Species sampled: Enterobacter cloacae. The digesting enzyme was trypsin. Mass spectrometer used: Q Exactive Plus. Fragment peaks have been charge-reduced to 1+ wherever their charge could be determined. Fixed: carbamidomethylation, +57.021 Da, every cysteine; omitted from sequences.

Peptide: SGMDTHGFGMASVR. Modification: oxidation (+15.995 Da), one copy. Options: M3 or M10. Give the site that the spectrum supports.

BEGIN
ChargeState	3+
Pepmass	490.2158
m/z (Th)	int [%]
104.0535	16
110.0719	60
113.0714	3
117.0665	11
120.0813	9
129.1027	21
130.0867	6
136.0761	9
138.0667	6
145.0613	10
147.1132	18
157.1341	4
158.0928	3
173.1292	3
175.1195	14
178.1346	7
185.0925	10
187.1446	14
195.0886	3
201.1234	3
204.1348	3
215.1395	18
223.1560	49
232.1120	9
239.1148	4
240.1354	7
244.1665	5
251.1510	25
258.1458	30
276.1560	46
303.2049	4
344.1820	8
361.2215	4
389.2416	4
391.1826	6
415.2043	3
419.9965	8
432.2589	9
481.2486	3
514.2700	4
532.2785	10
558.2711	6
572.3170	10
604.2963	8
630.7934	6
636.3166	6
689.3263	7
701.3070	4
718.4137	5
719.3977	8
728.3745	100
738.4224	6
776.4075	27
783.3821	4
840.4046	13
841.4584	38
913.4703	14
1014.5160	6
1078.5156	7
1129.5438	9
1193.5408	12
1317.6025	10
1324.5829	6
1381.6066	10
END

Result: site M10, SGMDTHGFGM(ox)ASVR. Placement on M10 fits y8 at 840.4046, y10 at 1078.5156 and y11 at 1193.5408; placement on M3 does not.

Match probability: 0.99
Marked peaks: 175.1195 -> y1 +R, 361.2215 -> y3 +SV, 432.2589 -> y4 +A, 636.3166 -> y6 +GM(ox), 783.3821 -> y7 +F, 840.4046 -> y8 +G, 1078.5156 -> y10 +TH, 1193.5408 -> y11 +D, 1324.5829 -> y12 +M, 1381.6066 -> y13 +G, 145.0613 -> b2 +SG, 158.0928 -> y1-NH3, 572.3170 -> y6-CH4SO, 776.4075 -> y8-CH4SO, 913.4703 -> y9-CH4SO, 1014.5160 -> y10-CH4SO, 1129.5438 -> y11-CH4SO, 1317.6025 -> y13-CH4SO, 117.0665 -> a2, 240.1354 -> int. ASV-H2O, 258.1458 -> int. ASV, 104.0535 -> Imm-M, 110.0719 -> Imm-H, 120.0813 -> Imm-F